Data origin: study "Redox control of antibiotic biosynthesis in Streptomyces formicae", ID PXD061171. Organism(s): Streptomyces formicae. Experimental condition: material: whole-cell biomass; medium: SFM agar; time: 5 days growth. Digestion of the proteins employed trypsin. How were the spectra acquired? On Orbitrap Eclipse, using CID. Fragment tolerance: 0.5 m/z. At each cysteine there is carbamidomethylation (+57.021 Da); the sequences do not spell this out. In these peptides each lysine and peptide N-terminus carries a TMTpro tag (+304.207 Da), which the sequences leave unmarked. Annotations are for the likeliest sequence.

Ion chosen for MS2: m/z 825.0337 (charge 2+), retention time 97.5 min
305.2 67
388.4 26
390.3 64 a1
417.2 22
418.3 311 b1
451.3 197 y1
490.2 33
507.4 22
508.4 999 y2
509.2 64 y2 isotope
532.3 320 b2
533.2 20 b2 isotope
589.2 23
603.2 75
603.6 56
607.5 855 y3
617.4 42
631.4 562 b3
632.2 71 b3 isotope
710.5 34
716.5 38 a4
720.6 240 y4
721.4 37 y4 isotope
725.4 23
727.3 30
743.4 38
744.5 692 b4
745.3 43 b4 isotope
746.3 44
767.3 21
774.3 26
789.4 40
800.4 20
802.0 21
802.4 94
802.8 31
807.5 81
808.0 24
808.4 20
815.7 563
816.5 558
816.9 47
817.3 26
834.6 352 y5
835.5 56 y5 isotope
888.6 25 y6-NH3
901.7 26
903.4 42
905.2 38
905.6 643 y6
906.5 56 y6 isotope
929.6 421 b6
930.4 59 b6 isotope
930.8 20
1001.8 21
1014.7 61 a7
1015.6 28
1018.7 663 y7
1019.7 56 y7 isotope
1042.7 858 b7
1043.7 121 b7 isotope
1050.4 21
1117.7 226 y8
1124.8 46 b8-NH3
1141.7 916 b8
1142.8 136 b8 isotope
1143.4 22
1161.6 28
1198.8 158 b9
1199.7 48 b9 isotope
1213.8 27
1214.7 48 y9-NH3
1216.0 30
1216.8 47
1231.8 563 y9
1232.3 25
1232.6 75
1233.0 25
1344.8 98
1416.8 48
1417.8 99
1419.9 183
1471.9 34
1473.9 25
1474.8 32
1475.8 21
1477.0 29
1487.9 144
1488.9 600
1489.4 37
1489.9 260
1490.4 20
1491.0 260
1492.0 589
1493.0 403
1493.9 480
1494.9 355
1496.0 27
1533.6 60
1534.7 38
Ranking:
#1 LNVLANIVGK (very high, 99%)
Mods: only the fixed ones; Molecular formula: C63[13C]14H135N15[15N]4O19; Error: -0.3 ppm; Matched intensity: 61%; Bonds covered: 9 of 9; Neutral mass: 1648.053 Da; Order taken from the database: none